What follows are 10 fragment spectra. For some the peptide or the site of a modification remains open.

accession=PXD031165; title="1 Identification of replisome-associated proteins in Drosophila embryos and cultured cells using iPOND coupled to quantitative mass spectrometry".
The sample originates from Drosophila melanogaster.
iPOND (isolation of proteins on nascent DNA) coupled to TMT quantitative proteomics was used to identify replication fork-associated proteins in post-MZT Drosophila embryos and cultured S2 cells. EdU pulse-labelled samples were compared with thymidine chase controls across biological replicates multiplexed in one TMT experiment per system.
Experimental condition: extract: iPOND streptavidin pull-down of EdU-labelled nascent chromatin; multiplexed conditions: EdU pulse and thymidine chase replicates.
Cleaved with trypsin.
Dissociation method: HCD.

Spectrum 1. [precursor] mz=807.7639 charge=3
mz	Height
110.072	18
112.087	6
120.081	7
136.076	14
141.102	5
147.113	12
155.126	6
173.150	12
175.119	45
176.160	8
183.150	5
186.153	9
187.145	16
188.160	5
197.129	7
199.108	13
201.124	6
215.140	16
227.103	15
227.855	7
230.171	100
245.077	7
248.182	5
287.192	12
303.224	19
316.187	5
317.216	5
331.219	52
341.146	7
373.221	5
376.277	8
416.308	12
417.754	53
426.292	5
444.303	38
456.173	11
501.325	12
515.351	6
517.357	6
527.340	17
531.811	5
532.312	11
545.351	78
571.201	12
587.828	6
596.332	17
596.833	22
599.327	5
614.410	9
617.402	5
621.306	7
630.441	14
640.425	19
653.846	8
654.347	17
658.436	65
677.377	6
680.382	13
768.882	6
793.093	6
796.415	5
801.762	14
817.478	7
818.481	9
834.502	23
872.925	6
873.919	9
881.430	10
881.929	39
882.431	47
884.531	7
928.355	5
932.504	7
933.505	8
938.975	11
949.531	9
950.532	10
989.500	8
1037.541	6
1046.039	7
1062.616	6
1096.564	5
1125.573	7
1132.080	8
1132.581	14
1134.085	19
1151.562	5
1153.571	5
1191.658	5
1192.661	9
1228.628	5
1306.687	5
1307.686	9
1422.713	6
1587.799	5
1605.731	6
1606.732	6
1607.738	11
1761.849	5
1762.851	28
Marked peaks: [(175.119, "y1 +R"), (317.216, "y3(2+) +TK(+229.16)"), (834.502, "y5 +SN"), (417.754, "y5(2+)"), (949.531, "y6 +D"), (1062.616, "y7 +L"), (531.811, "y7(2+)"), (1191.658, "y8 +E"), (596.332, "y8(2+)"), (1306.687, "y9 +D"), (653.846, "y9(2+)"), (1761.849, "y13"), (881.430, "y13(2+)"), (331.219, "b1 +(+229.16)-T"), (444.303, "b2 +I"), (545.351, "b3 +T"), (658.436, "b4 +L"), (884.531, "b6 +PE"), (1228.628, "b9 +NDD"), (515.351, "y2-NH3"), (817.478, "y5-NH3"), (932.504, "y6-NH3"), (426.292, "b2-H2O"), (527.340, "b3-H2O"), (640.425, "b4-H2O"), (303.224, "a1"), (416.308, "a2"), (517.357, "a3"), (630.441, "a4"), (187.145, "internal IT-CO"), (197.129, "internal IT-H2O"), (199.108, "internal PE-CO"), (215.140, "internal IT"), (227.103, "internal PE"), (245.077, "internal DE"), (341.146, "internal PEN"), (456.173, "internal PEND"), (571.201, "internal PENDD"), (112.087, "immonium R-NH3"), (230.171, "tag ion"), (532.312, "y7(2+) isotope"), (596.833, "y8(2+) isotope"), (654.347, "y9(2+) isotope"), (818.481, "y5-NH3 isotope"), (881.929, "y13(2+) isotope"), (882.431, "y13(2+) 2nd isotope"), (933.505, "y6-NH3 isotope"), (950.532, "y6 isotope"), (1192.661, "y8 isotope"), (1307.686, "y9 isotope"), (1762.851, "y13 isotope")]
Interpretation: (+229.16)-TITLPENDDELDSNTK(+229.16)R with an M+2 precursor
Conf.: 99%
Modifications: a TMT 6/10/11-plex tag on the N-terminus and a TMT 6/10/11-plex tag on K16; From protein: DNA-directed RNA polymerase II subunit RPB2 (Polr2B, P08266); Taxon: Drosophila melanogaster

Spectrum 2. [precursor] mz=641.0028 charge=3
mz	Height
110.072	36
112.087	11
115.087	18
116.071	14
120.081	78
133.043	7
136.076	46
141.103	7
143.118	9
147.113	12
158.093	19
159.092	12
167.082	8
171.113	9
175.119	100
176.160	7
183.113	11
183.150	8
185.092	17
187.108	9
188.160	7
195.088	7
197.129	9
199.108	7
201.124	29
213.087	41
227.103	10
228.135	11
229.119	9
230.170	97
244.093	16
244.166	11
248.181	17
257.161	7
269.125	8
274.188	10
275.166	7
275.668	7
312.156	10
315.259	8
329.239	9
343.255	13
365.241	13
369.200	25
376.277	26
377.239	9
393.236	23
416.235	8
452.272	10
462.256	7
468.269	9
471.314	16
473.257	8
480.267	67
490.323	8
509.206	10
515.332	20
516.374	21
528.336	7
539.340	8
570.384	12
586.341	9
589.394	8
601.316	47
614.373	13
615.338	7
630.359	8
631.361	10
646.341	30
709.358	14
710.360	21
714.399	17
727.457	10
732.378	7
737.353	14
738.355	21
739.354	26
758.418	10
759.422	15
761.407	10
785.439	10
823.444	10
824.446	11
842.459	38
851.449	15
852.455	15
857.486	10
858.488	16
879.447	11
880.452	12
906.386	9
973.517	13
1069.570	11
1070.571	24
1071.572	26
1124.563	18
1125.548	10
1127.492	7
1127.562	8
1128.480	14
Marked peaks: [(175.119, "y1 +R"), (274.188, "y2 +V"), (515.332, "y4 +QI"), (630.359, "y5 +D"), (758.418, "y6 +Q"), (857.486, "y7 +V"), (1069.570, "y9 +PD"), (393.236, "b1 +(+229.16)-Y"), (480.267, "b2 +S"), (737.353, "b4 +PC(+57.02)"), (158.093, "y1-NH3"), (257.161, "y2-NH3"), (462.256, "b2-H2O"), (365.241, "a1"), (452.272, "a2"), (709.358, "a4"), (312.156, "internal PDV"), (112.087, "immonium R-NH3"), (133.043, "immonium C(cam)"), (136.076, "immonium Y"), (230.170, "tag ion"), (631.361, "y5 isotope"), (710.360, "a4 isotope"), (738.355, "b4 isotope"), (739.354, "b4 2nd isotope"), (759.422, "y6 isotope"), (858.488, "y7 isotope"), (1070.571, "y9 isotope"), (1071.572, "y9 2nd isotope")]
Interpretation: (+229.16)-YSPC(+57.02)LPDVQDQIVR with an M+2 precursor
Conf.: 99%
Modifications: a TMT 6/10/11-plex tag on the N-terminus and carbamidomethylation on C4; From protein: Elongation factor G, mitochondrial (mEFG1, Q9VM33); Taxon: Drosophila melanogaster

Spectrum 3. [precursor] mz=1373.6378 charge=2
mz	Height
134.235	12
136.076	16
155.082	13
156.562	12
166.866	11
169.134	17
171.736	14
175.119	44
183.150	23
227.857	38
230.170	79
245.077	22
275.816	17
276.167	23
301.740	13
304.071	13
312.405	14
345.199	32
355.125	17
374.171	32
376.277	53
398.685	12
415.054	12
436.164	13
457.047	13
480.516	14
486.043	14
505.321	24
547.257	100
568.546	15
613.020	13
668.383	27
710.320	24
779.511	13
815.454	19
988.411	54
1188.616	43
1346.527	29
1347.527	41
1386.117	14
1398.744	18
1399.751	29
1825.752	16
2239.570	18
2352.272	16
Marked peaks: [(376.277, "y1 +K(+229.16)"), (505.321, "y2 +E"), (668.383, "y3 +Y"), (815.454, "y4 +F"), (1188.616, "y7 +PFE"), (1398.744, "y9 +PL"), (345.199, "b1 +(+229.16)-D"), (547.257, "b3 +SD"), (710.320, "b4 +Y"), (988.411, "b6 +YD"), (1346.527, "b9 +NED"), (374.171, "internal PFE"), (136.076, "immonium Y"), (230.170, "tag ion"), (1347.527, "b9 isotope"), (1399.751, "y9 isotope")]
Interpretation: (+229.16)-DSDYYDNEDPLPFEFYEK(+229.16) with an M+2 precursor
Conf.: 98%
Modifications: a TMT 6/10/11-plex tag on the N-terminus and a TMT 6/10/11-plex tag on K18; From protein: Endonuclease G inhibitor, isoform A (EndoGI, Q9V3V9); Taxon: Drosophila melanogaster

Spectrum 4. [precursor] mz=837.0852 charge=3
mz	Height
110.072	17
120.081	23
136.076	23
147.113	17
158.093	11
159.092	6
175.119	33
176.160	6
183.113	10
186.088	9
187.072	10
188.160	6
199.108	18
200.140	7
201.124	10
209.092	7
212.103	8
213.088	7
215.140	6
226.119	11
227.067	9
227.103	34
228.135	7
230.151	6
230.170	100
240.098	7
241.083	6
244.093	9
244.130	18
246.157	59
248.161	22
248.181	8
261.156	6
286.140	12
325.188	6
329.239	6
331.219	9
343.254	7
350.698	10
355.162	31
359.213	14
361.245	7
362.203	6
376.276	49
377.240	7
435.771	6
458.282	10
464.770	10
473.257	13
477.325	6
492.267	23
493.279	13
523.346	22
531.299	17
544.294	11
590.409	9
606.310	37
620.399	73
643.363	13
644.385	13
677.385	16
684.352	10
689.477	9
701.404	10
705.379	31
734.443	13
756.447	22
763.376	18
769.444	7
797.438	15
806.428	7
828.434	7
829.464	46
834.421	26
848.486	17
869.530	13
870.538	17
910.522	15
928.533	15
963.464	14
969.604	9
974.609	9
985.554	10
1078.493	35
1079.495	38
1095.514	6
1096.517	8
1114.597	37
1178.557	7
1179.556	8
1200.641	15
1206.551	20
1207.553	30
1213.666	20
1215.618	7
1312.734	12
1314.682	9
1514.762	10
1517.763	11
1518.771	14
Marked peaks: [(376.276, "y1 +K(+229.16)"), (523.346, "y2 +F"), (620.399, "y3 +P"), (734.443, "y4 +N"), (848.486, "y5 +N"), (377.240, "b1 +(+229.16)-F"), (492.267, "b2 +D"), (606.310, "b3 +N"), (705.379, "b4 +V"), (834.421, "b5 +E"), (963.464, "b6 +E"), (1078.493, "b7 +D"), (1206.551, "b8 +Q"), (359.213, "y4-NH3(2+)"), (677.385, "a4"), (806.428, "a5"), (1178.557, "a8"), (355.162, "internal QPE"), (120.081, "immonium F"), (230.170, "tag ion"), (1079.495, "b7 isotope"), (1179.556, "a8 isotope"), (1207.553, "b8 isotope")]
Interpretation: (+229.16)-FDNVEEDQPEQVNNPFK(+229.16) with an M+2 precursor
Conf.: 75%
Other candidates: (+229.16)-FDNVEEDQPEQ(+0.98)VNNPFK(+229.16) with an M+1 precursor (15%)
A deamidated peptide is hard to tell from a heavier isotope of the unmodified one.
From protein: NOL1/NOP2/Sun domain family member 4 (l(2)10685, Q9VPX3); Taxon: Drosophila melanogaster

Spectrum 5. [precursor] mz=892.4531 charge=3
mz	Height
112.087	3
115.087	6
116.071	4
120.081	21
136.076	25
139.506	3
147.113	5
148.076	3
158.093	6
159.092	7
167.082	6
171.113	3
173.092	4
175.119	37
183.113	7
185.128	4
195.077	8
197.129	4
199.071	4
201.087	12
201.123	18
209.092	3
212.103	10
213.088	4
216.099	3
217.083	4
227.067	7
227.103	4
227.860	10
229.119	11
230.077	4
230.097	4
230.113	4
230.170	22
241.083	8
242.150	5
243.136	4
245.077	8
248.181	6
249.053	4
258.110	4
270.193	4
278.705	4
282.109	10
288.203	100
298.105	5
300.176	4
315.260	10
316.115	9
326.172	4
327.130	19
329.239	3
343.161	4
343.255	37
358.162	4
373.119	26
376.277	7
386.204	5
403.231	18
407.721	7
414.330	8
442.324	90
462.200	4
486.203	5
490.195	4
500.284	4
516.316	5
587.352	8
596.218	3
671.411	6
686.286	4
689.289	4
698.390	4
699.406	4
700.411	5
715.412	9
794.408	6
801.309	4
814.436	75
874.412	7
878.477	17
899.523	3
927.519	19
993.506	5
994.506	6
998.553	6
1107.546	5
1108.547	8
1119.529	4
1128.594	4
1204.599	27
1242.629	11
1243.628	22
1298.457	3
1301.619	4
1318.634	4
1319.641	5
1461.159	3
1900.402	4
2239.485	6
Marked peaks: [(175.119, "y1 +R"), (288.203, "y2 +I"), (403.231, "y3 +D"), (516.316, "y4 +I"), (587.352, "y5 +A"), (715.412, "y6 +Q"), (878.477, "y7 +Y"), (993.506, "y8 +D"), (1107.546, "y9 +N"), (1204.599, "y10 +P"), (1318.634, "y11 +N"), (343.255, "b1 +(+229.16)-I"), (442.324, "b2 +V"), (699.406, "b4 +PC(+57.02)"), (814.436, "b5 +D"), (927.519, "b6 +L"), (998.553, "b7 +A"), (1242.629, "b9 +ED"), (158.093, "y1-NH3"), (270.193, "y2-H2O"), (386.204, "y3-NH3"), (698.390, "y6-NH3"), (1301.619, "y11-NH3"), (315.260, "a1"), (414.330, "a2"), (671.411, "a4"), (899.523, "a6"), (173.092, "internal AE-CO"), (185.128, "internal LA"), (197.129, "internal VP"), (201.087, "internal AE"), (201.123, "internal DL-CO"), (212.103, "internal NP"), (217.083, "internal ED-CO"), (227.067, "internal ED-H2O"), (229.119, "internal DL"), (230.077, "internal ND"), (245.077, "internal ED"), (298.105, "internal AED-H2O"), (316.115, "internal AED"), (327.130, "internal PND"), (343.161, "internal DLN"), (358.162, "internal EDL"), (373.119, "internal PC(+57.02)D"), (486.203, "internal PC(+57.02)DL"), (490.195, "internal PNDY"), (686.286, "internal PC(+57.02)DLAE"), (689.289, "internal PNDYQA"), (112.087, "immonium R-NH3"), (136.076, "immonium Y"), (230.170, "tag ion"), (700.411, "b4 isotope"), (994.506, "y8 isotope"), (1108.547, "y9 isotope"), (1243.628, "b9 isotope"), (1319.641, "y11 isotope")]
Interpretation: (+229.16)-IVPC(+57.02)DLAEDLNPNDYQAIDIR with an M+2 precursor
Conf.: 99%
Modifications: a TMT 6/10/11-plex tag on the N-terminus and carbamidomethylation on C4; From protein: DNA polymerase subunit gamma-2, mitochondrial (PolG2, Q9VJV8); Taxon: Drosophila melanogaster

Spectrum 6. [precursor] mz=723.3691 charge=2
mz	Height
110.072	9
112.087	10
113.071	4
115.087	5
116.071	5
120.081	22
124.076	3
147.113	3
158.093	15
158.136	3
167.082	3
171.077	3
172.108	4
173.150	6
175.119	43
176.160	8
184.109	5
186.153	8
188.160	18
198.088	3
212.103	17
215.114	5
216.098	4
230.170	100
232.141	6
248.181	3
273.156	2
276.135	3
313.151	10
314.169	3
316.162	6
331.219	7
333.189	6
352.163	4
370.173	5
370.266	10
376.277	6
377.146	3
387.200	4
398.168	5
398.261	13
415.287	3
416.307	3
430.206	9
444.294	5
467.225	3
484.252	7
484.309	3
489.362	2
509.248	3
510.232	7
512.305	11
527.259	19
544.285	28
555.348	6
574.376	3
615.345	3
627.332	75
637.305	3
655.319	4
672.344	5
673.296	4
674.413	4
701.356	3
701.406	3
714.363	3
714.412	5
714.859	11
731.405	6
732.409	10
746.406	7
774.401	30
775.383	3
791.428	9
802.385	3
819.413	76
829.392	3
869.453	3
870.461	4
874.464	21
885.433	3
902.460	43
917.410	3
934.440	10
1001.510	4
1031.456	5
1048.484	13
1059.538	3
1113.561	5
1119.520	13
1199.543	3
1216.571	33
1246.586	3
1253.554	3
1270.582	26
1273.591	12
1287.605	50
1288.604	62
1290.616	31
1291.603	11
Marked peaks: [(175.119, "y1 +R"), (232.141, "y2 +G"), (333.189, "y3 +T"), (544.285, "y5 +PN"), (672.344, "y6 +Q"), (819.413, "y7 +F"), (934.440, "y8 +D"), (1048.484, "y9 +N"), (1119.520, "y10 +A"), (398.261, "b2 +(+229.16)-PA"), (512.305, "b3 +N"), (627.332, "b4 +D"), (774.401, "b5 +F"), (902.460, "b6 +Q"), (1113.561, "b8 +PN"), (158.093, "y1-NH3"), (215.114, "y2-NH3"), (316.162, "y3-NH3"), (430.206, "y4-NH3"), (527.259, "y5-NH3"), (655.319, "y6-NH3"), (802.385, "y7-NH3"), (917.410, "y8-NH3"), (1031.456, "y9-NH3"), (885.433, "b6-NH3"), (370.266, "a2"), (484.309, "a3"), (746.406, "a5"), (874.464, "a6"), (714.363, "p-H2O(2+)"), (714.859, "p-NH3(2+)"), (184.109, "internal PN-CO"), (198.088, "internal NT-H2O"), (212.103, "internal PN"), (216.098, "internal NT"), (276.135, "internal FQ"), (313.151, "internal PNT"), (370.173, "internal PNTG"), (377.146, "internal NDF"), (112.087, "immonium R-NH3"), (120.081, "immonium F"), (230.170, "tag ion")]
Interpretation: (+229.16)-PANDFQPNTGR
Conf.: 99%
Modifications: a TMT 6/10/11-plex tag on the N-terminus; From protein: Pyruvate carboxylase (Pcb, Q0E9E2); Taxon: Drosophila melanogaster

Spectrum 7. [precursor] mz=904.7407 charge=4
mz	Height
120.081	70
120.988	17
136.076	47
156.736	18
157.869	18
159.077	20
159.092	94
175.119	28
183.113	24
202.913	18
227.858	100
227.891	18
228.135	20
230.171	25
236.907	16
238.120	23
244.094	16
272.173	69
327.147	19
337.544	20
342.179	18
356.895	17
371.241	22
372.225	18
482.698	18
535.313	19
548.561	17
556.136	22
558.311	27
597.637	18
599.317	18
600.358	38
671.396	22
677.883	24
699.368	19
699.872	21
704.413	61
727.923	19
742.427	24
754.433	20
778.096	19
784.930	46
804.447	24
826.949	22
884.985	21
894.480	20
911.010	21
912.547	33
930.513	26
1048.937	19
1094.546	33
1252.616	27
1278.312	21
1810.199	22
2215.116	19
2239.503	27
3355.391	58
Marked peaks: [(175.119, "y1 +R"), (272.173, "y2 +P"), (371.241, "y3 +V"), (704.413, "y6 +GIY"), (1094.546, "y10"), (1252.616, "y12 +AS"), (677.883, "b12(2+)"), (784.930, "b14(2+) +VD"), (884.985, "b16(2+) +TV"), (826.949, "b15-NH3(2+)"), (136.076, "immonium Y"), (230.171, "tag ion")]
Interpretation: AALDAAGLK(+229.16)GEQVDTVIVGNVIASSSTDGIYVPR
Conf.: 90%
Modifications: a TMT 6/10/11-plex tag on K9; From protein: HL08109p (Acaa, Q9VL70); Taxon: Drosophila melanogaster

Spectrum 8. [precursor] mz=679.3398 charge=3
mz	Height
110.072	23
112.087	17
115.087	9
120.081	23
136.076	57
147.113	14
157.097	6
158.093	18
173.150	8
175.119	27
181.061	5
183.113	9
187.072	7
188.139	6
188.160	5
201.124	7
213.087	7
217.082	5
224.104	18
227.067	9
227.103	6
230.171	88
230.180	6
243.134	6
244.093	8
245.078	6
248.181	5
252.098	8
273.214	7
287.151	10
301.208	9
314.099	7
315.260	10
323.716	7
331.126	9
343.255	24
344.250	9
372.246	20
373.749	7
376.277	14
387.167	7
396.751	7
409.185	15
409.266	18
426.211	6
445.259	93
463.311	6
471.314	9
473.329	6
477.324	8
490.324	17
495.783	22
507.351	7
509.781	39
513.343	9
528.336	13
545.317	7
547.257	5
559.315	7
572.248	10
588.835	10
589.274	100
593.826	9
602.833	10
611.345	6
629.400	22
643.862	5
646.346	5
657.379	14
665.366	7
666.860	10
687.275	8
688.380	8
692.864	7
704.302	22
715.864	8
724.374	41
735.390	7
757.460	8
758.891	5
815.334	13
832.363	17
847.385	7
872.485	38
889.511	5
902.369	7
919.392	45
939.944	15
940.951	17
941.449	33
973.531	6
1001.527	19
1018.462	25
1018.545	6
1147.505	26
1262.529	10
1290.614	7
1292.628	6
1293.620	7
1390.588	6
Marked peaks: [(175.119, "y1 +R"), (426.211, "y4 +N(-17.03)GP"), (589.274, "y5 +Y"), (704.302, "y6 +D"), (832.363, "y7 +Q"), (919.392, "y8 +S"), (1018.462, "y9 +V"), (1147.505, "y10 +E"), (1262.529, "y11 +D"), (1390.588, "y12 +Q"), (847.385, "y14(2+) +FR"), (343.255, "b1 +(+229.16)-I"), (490.324, "b2 +F"), (323.716, "b3(2+) +R"), (889.511, "b5 +QD"), (445.259, "b5(2+)"), (1018.545, "b6 +E"), (509.781, "b6(2+)"), (559.315, "b7(2+) +V"), (602.833, "b8(2+) +S"), (666.860, "b9(2+) +Q"), (724.374, "b10(2+) +D"), (158.093, "y1-NH3"), (409.185, "y4-NH3"), (572.248, "y5-NH3"), (687.275, "y6-NH3"), (815.334, "y7-NH3"), (902.369, "y8-NH3"), (629.400, "b3-NH3"), (757.460, "b4-NH3"), (872.485, "b5-NH3"), (1001.527, "b6-NH3"), (593.826, "b8-H2O(2+)"), (715.864, "b10-NH3(2+)"), (315.260, "a1"), (217.082, "internal DE-CO"), (227.067, "internal DE-H2O"), (244.093, "internal QD"), (245.078, "internal DE"), (252.098, "internal N(-17.03)GP"), (331.126, "internal SQD"), (112.087, "immonium R-NH3"), (120.081, "immonium F"), (136.076, "immonium Y"), (230.171, "tag ion")]
Interpretation: (+229.16)-IFRQDEVSQDYN(-17.03)GPR
Conf.: 70%

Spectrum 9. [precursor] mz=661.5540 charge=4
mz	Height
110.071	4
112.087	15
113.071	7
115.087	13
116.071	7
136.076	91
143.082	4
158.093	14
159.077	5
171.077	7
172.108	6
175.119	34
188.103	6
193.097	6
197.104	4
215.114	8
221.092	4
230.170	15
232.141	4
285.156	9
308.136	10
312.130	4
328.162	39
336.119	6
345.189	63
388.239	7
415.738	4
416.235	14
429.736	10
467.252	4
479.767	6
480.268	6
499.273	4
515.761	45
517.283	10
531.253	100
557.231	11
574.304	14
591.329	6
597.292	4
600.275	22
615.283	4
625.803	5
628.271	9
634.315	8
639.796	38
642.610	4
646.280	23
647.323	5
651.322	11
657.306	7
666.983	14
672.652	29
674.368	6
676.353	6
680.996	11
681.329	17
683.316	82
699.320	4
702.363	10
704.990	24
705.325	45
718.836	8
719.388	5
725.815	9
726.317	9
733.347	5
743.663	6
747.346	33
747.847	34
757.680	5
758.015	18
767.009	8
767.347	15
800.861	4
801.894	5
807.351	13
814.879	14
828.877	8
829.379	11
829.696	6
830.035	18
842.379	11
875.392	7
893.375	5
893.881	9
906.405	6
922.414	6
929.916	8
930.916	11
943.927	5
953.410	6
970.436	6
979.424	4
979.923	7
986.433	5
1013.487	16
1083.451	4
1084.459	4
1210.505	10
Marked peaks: [(175.119, "y1 +R"), (232.141, "y2 +G"), (345.189, "y3 +P(+15.99)"), (531.253, "y5 +GE"), (646.280, "y6 +D"), (639.796, "y12(2+)"), (725.815, "y14(2+) +GD"), (807.351, "y15(2+) +Y"), (893.375, "y17(2+) +GD"), (416.235, "b2 +(+229.16)-GE"), (517.283, "b3 +T"), (574.304, "b4 +G"), (702.363, "b5 +Q"), (429.736, "b6(2+) +R"), (515.761, "b8(2+) +GD"), (597.292, "b9(2+) +Y"), (625.803, "b10(2+) +G"), (683.316, "b11(2+) +D"), (718.836, "b12(2+) +A"), (747.346, "b13(2+) +G"), (828.877, "b14(2+) +Y"), (704.990, "b18(3+)"), (767.009, "b20(3+) +GE"), (158.093, "y1-NH3"), (215.114, "y2-NH3"), (328.162, "y3-NH3"), (628.271, "y6-H2O"), (842.379, "y8-NH3"), (970.436, "y9-NH3"), (499.273, "b3-H2O"), (1013.487, "b8-NH3"), (388.239, "a2"), (674.368, "a5"), (143.082, "internal P(+15.99)G-CO"), (159.077, "internal TG"), (171.077, "internal P(+15.99)G"), (193.097, "internal YG-CO"), (221.092, "internal YG"), (336.119, "internal GDY"), (112.087, "immonium R-NH3"), (136.076, "immonium Y"), (230.170, "tag ion"), (705.325, "b18(3+) isotope"), (726.317, "y14(2+) isotope"), (747.847, "b13(2+) isotope"), (767.347, "b20(3+) isotope"), (829.379, "b14(2+) isotope"), (893.881, "y17(2+) isotope")]
Interpretation: (+229.16)-GETGQRGDYGDAGYQGRDGEP(+15.99)GR
Conf.: 90%
Modifications: a TMT 6/10/11-plex tag on the N-terminus and oxidation on P21

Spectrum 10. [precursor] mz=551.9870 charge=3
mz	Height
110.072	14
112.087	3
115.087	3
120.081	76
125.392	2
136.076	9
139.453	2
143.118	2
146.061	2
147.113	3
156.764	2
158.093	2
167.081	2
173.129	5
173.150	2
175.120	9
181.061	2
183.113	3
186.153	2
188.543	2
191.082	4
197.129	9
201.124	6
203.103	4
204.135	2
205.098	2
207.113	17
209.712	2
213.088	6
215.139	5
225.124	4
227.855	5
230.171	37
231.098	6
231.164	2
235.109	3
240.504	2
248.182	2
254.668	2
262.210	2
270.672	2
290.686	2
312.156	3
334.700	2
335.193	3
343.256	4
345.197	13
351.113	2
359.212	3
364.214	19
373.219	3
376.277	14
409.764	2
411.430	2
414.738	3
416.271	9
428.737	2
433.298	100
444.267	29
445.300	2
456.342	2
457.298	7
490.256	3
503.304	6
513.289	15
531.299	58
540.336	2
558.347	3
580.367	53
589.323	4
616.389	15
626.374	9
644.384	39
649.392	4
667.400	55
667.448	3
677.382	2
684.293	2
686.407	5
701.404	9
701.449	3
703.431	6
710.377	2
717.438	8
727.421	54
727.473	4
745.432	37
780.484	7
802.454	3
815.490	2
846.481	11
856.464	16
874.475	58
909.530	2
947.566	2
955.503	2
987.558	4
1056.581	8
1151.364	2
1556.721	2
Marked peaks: [(376.277, "y1 +K(+229.16)"), (433.298, "y2 +G"), (580.367, "y3 +F"), (290.686, "y3(2+)"), (667.400, "y4 +S"), (780.484, "y5 +L"), (909.530, "y6 +E"), (345.197, "b1 +(+229.16)-D"), (444.267, "b2 +V"), (531.299, "b3 +S"), (644.384, "b4 +L"), (745.432, "b5 +T"), (874.475, "b6 +E"), (987.558, "b7 +L"), (649.392, "y4-H2O"), (513.289, "b3-H2O"), (626.374, "b4-H2O"), (727.421, "b5-H2O"), (856.464, "b6-H2O"), (1056.581, "b8-H2O"), (416.271, "a2"), (503.304, "a3"), (616.389, "a4"), (717.438, "a5"), (846.481, "a6"), (173.129, "internal SL-CO"), (183.113, "internal SL-H2O"), (197.129, "internal LT-H2O"), (201.124, "internal SL"), (203.103, "internal TE-CO"), (205.098, "internal FG"), (207.113, "internal SF-CO"), (213.088, "internal TE-H2O"), (215.139, "internal LT"), (231.098, "internal TE"), (235.109, "internal SF"), (120.081, "immonium F"), (230.171, "tag ion")]
Interpretation: (+229.16)-DVSLTELSFGK(+229.16)
Conf.: 99%
Modifications: a TMT 6/10/11-plex tag on the N-terminus and a TMT 6/10/11-plex tag on K11; From protein: Prohibitin (Phb2, A8DYI6); Taxon: Drosophila melanogaster